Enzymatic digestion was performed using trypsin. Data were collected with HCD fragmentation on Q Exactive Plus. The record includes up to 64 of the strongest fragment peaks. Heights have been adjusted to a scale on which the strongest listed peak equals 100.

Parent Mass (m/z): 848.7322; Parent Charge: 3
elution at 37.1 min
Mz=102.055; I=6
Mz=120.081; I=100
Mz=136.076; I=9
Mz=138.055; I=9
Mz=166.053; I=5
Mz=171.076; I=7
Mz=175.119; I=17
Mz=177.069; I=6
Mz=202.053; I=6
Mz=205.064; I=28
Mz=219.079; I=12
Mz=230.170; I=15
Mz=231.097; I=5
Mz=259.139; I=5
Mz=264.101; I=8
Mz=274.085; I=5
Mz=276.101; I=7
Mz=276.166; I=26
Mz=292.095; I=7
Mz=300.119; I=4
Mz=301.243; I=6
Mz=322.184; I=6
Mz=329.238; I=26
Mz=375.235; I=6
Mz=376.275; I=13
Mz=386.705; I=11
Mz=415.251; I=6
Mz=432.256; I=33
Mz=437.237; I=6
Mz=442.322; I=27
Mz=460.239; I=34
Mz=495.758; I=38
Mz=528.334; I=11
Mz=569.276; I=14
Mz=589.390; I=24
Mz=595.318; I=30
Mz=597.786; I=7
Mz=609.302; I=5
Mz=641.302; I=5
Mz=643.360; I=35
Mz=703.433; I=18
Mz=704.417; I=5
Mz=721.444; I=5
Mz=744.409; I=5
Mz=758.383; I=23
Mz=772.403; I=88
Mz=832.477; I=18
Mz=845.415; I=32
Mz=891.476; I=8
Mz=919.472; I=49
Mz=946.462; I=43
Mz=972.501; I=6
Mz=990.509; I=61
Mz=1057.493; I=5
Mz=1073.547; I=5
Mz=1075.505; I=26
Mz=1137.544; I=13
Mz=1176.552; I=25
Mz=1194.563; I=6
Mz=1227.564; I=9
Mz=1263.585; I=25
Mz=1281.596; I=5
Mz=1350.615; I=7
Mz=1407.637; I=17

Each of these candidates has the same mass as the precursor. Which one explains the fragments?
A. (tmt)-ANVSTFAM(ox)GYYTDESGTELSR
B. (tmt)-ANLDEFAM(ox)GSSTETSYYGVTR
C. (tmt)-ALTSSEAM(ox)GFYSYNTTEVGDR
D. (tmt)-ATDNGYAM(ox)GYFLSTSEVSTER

Pick B, (tmt)-ANLDEFAM(ox)GSSTETSYYGVTR.

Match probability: 0.99
Fragment annotation: 120.081: Imm-F; 772.403: b5; 990.509: b7; 919.472: b6; 946.462: y8; 643.360: b4; 432.256: y4; 845.415: y7; 595.318: y5; 205.064: M(ox)G internal; 1075.505: y9; 276.166: y2; 1263.585: y11; 1176.552: y10; 758.383: y6; 1407.637: y13; 175.119: y1; 230.170: tag ion; 1137.544: b8; 219.079: AM(ox) internal; 528.334: b3; 136.076: Imm-Y; 891.476: a6; 292.095: M(ox)GS internal; 276.101: AM(ox)G internal; 1350.615: y12; 415.251: b2; 375.235: y3; 177.069: M(ox)G-CO internal; 102.055: Imm-E; 972.501: b7-H2O; 1194.563: b9; 1281.596: b10; 231.097: TE internal; 274.085: M(ox)GS-H2O internal; 744.409: a5; 259.139: y2-NH3; 1073.547: b8-CH4SO; 1057.493: y9-H2O